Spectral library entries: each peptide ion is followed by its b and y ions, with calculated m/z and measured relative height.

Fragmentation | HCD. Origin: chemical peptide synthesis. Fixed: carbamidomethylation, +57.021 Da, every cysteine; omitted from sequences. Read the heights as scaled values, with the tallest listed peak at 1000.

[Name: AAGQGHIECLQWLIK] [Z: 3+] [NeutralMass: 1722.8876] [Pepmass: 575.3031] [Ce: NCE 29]
peak_mz;Abund;Annotation
1396.741;20;y11
1202.660;100;y9
1165.542;20;b11
1089.576;170;y8
960.534;100;y7
924.399;20;b9
826.932;360;y14^2
800.503;60;y6
791.414;1000;y13^2
764.369;20;b8
762.903;50;y12^2
732.856;10;b13^2
698.874;210;y11^2
687.419;110;y5
676.314;20;b12^2
670.363;110;y10^2
635.326;10;b7
583.275;30;b11^2
559.360;140;y4
522.242;20;b6
462.703;10;b9^2
373.281;90;y3
260.197;160;y2
200.103;30;b3
147.113;160;y1
143.081;390;b2
END

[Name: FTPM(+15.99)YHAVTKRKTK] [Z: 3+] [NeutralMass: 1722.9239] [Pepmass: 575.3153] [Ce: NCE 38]
peak_mz;Abund;Annotation
1231.727;246;y10
1068.664;351;y9
931.605;754;y8
860.568;474;y7
761.499;474;y6
738.411;1000;y12^2
689.885;351;y11^2
660.452;105;y5
616.367;631;y10^2
534.835;526;y9^2
532.357;140;y4
466.306;105;y8^2
381.253;35;y6^2
376.255;88;y3
249.123;421;b2
248.160;88;y2
147.113;193;y1
END

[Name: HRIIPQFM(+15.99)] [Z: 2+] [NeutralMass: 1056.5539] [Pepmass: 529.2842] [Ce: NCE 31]
peak_mz;Abund;Annotation
892.515;280;b7
745.447;860;b6
538.233;570;y4
520.335;1000;b4
407.251;170;b3
373.227;430;b6^2
313.122;680;y2
294.167;240;b2
166.053;660;y1
END

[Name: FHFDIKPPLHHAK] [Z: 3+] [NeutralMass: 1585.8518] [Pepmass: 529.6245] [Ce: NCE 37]
peak_mz;Abund;Annotation
927.552;20;y8
799.457;540;y7
702.405;320;y6
660.314;70;b5
651.870;20;y11^2
605.352;60;y5
547.230;290;b4
492.268;140;y4
464.280;40;y8^2
443.235;30;b7^2
432.203;160;b3
400.232;280;y7^2
355.209;210;y3
351.706;110;y6^2
285.135;1000;b2
218.150;100;y2
147.113;110;y1
END